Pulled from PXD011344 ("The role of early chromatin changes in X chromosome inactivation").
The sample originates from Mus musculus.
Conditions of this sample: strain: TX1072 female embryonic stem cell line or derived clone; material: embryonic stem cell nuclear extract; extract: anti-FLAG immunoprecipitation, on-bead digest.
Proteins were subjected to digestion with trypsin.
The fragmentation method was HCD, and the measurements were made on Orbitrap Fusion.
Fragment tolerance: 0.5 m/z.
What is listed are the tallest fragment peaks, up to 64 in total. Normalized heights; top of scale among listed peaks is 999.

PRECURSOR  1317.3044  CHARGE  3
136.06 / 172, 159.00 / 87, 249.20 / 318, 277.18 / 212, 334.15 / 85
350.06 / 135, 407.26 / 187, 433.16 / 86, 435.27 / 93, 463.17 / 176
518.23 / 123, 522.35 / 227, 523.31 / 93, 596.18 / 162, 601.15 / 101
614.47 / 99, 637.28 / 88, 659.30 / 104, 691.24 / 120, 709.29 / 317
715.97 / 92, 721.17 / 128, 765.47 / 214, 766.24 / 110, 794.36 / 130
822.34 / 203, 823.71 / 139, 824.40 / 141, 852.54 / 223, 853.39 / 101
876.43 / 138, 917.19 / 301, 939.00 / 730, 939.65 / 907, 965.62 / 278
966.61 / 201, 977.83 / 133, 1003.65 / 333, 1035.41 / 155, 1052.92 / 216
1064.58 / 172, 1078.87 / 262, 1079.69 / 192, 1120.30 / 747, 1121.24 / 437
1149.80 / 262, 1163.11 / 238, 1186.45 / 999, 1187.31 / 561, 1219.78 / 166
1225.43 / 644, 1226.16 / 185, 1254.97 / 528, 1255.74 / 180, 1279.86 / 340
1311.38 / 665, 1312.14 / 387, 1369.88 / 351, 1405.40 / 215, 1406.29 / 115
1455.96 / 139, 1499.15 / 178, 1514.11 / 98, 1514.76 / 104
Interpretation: IYGEMDIMSTATQHPAVVGDSVSETQ[+0.9840]HVLSKDDFLK (80%); else another sequence or form (20%)
Precursor neutral mass: 3948.891 Da
Matched peaks: 1311.38 is prec-H2O 3+ | 1225.43 is y34 3+ | 1254.97 is y23 2+ | 1369.88 is y25 2+ | 1279.86 is y35 3+ | 1003.65 is y18 2+ | 249.20 is a2 | 709.29 is b6 | 965.62 is y8 | 522.35 is y4 | 852.54 is y7 | 1052.92 is y19 2+ | 1405.40 is y26 2+ | 765.47 is y6 | 277.18 is b2 | 822.34 is b7 | 966.61 is y8 iso1 | 407.26 is y3 | 1499.15 is y28 2+ | 463.17 is b4 | 1064.58 is y9 | 136.06 is immonium Y | 824.40 is y14 2+ | 1455.96 is y27 2+ | 691.24 is b6-H2O | 853.39 is y7 iso1 | 523.31 is y4 iso1 | 435.27 is a4 | 637.28 is y5 | 334.15 is b3